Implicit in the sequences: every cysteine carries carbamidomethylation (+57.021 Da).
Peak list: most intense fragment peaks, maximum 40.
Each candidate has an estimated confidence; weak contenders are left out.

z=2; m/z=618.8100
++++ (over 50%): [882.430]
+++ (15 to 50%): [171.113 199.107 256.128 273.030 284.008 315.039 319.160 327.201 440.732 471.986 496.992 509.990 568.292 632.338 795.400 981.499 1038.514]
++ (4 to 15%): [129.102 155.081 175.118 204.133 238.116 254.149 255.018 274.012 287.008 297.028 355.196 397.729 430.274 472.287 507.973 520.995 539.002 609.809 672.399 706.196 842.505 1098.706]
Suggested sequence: TPGVSYSDIAAR, 90%
Monoisotopic mass: 1235.6146 Da | Error: -7.4 ppm | Share of listed intensity explained: 57% | Observed mass: 1235.605 Da | Stretches of unproven order: S7-D8, I9-A11
Interpreted peaks: 175.118 y1, 430.274 y4, 632.338 y6, 795.400 y7, 882.430 y8, 981.499 y9, 1038.514 y10, 568.292 y11^2, 199.107 b2, 256.128 b3, 355.196 b4, 238.116 b3-18, 171.113 a2, 327.201 a4, 609.809 prec-18^2, 155.081 internal-PG, 254.149 internal-PGV

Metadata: The sample was sourced from Homo sapiens. The fragments were produced by HCD.